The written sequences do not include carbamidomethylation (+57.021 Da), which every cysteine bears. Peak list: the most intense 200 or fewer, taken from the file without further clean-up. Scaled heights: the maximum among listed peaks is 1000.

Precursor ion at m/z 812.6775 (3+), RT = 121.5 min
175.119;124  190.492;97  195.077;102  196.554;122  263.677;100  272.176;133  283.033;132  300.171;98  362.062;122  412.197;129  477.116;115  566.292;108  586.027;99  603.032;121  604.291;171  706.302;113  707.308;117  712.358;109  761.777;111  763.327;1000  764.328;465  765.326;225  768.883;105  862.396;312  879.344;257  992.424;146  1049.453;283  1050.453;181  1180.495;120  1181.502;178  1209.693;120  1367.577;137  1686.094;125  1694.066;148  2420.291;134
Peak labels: 175.12 (y1 +R), 706.30 (y6), 763.33 (y7 +G), 862.40 (y8 +V), 1367.58 (y12), 300.17 (b2 +LW), 272.18 (a2), 764.33 (y7 isotope), 765.33 (y7 2nd isotope)
Candidate: LWSSEDYSTFNDEVGGGCWAR, probability 0.90
PTMs: only the fixed ones
Elemental formula: C106H146N28O37S
Error: -0.7 ppm
Bonds covered: 6 of 20
Protein: Galactocerebrosidase (GALC, A0A671XEL4)
Position in protein: 271-291
Organism: Sparus aurata
Order not fixed by the main ion series: L1-W2, S3-T9, F10-E13, G16-A20

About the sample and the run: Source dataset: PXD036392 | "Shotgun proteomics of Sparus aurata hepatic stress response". Species: Sparus aurata. Sample conditions: material: liver; trial: net handling; time: 45 days. Proteolysis was carried out with trypsin. Acquisition was done on Q Exactive.